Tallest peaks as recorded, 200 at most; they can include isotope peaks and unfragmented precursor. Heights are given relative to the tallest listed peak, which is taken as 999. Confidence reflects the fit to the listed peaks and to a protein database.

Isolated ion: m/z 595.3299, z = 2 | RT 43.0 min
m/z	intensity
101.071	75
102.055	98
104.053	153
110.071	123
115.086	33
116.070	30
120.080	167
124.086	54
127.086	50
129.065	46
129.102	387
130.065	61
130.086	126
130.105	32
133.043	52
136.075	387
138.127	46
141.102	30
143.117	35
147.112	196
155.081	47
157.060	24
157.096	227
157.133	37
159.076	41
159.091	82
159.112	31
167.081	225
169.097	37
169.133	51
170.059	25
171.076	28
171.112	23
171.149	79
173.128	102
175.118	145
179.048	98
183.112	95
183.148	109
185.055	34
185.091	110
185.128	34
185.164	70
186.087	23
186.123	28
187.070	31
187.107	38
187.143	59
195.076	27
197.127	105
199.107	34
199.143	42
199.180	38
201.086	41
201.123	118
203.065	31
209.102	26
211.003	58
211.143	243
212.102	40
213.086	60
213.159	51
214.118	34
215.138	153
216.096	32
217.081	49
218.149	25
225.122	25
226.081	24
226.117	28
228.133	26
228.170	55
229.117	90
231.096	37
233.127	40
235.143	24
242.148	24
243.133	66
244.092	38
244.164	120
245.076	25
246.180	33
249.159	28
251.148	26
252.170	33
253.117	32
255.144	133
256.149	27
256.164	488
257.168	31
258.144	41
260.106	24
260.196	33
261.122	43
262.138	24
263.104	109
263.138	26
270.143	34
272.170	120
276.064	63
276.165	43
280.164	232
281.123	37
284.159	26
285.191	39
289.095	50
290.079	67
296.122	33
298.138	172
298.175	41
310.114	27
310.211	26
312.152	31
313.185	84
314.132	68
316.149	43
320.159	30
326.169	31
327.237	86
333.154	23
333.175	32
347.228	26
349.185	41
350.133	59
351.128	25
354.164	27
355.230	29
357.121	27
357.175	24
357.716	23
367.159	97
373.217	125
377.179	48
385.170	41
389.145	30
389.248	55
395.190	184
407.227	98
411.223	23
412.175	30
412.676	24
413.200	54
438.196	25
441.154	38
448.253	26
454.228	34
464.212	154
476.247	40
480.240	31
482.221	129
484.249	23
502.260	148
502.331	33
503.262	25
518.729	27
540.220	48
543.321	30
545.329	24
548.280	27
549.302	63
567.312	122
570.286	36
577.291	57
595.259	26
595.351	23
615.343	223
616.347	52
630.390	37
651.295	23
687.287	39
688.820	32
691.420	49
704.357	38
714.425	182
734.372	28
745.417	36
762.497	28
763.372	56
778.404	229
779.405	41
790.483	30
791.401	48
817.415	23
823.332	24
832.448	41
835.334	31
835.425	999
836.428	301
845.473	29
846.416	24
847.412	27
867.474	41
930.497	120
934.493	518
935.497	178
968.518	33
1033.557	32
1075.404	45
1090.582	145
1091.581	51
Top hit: VGVVGYIETPR, 99%
Theoretical neutral mass: 1188.6503 Da
Precursor mass error: -4.2 ppm
Share of listed intensity explained: 37%
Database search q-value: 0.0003
From protein: 60S ribosomal protein L3-like (LOC116289539, A0A6P8HIE7)
Residues: 87-97
Observed mass: 1188.645 Da
Residues the ladder does not order: none
Interpreted peaks:
m/z 102.055: immonium E
m/z 129.102: a2
m/z 130.105: a2 isotope
m/z 136.075: immonium Y
m/z 157.096: b2
m/z 175.118: y1
m/z 228.170: a3
m/z 255.144: y2-NH3
m/z 256.149: y2-NH3 isotope
m/z 256.164: b3
m/z 257.168: b3 isotope
m/z 272.170: y2
m/z 313.185: internal-GVVG
m/z 320.159: internal-VGY
m/z 327.237: a4
m/z 355.230: b4
m/z 373.217: y3
m/z 484.249: y4-H2O
m/z 502.260: y4
m/z 503.262: y4 isotope
m/z 615.343: y5
m/z 616.347: y5 isotope
m/z 778.404: y6
m/z 779.405: y6 isotope
m/z 817.415: y7-H2O
m/z 835.425: y7
m/z 836.428: y7 isotope
m/z 934.493: y8
m/z 935.497: y8 isotope
m/z 1033.557: y9
m/z 1090.582: y10
m/z 1091.581: y10 isotope

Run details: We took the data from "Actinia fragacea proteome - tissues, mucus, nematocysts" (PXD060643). The sample analysed here came from Actinia fragacea. Recorded for this sample: extract: SDT buffer protein extract, trypsin digest. The protease used was trypsin. Fragment spectra were generated by HCD and measured on Q Exactive HF.